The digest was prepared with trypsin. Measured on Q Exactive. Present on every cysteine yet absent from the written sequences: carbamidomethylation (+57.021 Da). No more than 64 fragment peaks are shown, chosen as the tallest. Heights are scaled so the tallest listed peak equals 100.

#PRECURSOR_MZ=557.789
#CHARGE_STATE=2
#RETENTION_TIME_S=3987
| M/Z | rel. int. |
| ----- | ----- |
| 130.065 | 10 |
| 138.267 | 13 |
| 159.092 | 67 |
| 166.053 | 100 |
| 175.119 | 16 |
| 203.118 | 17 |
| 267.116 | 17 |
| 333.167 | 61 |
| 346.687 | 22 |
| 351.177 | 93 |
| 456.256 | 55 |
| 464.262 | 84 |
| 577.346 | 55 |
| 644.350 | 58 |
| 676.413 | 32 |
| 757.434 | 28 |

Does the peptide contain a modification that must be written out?
Yes, it carries oxidation on M9.

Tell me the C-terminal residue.
M (methionine).

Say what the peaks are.
166.053,y1 +M[Oxidation]
351.177,b3 +NVH
464.262,b4 +I
577.346,b5 +I
676.413,b6 +V
333.167,b3-18
159.092,immonium W

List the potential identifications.
NVHIIVSWM[Oxidation] (0.95)

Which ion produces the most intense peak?
The annotation at m/z 166.053 is y1, which stands for the last residue (M), charge 1+.

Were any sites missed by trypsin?
No, none.